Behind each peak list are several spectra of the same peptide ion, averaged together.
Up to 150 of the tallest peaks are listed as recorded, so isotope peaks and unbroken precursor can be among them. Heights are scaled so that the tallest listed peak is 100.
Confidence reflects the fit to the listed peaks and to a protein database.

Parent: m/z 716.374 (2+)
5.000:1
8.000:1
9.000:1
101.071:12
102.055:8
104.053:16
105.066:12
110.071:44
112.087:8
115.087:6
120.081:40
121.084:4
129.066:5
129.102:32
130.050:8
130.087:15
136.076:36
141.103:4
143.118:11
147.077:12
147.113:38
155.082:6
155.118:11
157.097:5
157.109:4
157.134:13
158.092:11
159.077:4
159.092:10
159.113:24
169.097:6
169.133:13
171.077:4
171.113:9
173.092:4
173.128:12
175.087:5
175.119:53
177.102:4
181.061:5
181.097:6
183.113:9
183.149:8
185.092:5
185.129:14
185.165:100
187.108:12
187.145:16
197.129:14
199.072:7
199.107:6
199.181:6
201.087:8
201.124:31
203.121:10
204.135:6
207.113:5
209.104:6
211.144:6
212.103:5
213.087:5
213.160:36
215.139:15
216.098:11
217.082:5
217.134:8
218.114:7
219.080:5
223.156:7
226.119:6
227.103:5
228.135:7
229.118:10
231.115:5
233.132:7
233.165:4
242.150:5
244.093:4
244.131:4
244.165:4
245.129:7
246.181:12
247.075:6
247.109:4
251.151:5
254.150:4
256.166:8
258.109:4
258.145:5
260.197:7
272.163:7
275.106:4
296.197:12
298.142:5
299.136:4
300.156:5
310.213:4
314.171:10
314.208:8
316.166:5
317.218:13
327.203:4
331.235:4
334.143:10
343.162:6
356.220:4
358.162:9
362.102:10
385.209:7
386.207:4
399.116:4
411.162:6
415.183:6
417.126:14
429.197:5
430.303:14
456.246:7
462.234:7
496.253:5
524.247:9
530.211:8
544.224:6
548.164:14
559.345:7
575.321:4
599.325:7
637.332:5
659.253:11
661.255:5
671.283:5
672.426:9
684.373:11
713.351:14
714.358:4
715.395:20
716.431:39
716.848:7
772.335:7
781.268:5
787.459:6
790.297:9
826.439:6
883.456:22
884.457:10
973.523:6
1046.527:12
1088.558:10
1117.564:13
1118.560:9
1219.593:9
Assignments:
147.11: y1 +K
246.18: y2 +V
317.22: y3 +A
430.30: y4 +L
559.35: y5 +E
672.43: y6 +L
787.46: y7 +D
973.52: y9 +DA
1088.56: y10 +D
1219.59: y11 +M
213.16: b2 +IV
129.10: y1-H2O
130.09: y1-NH3
185.17: a2
300.16: int. ADL
314.17: int. ELA
356.22: int. LEL
358.16: int. DLE
362.10: int. MDD
415.18: int. DADL
417.13: int. DDAD
429.20: int. ADLE
102.06: immonium E
104.05: immonium M
Candidate sequences:
1. IVMDDADLELAVK (0.99)
Modified residues: none | Elemental formula: C62H106N14O22S | Theoretical neutral mass: 1430.7327 Da | Source protein: Lactaldehyde dehydrogenase (aldA, P25553)

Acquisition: Sample organism: Escherichia coli. Which fragmentation method? HCD.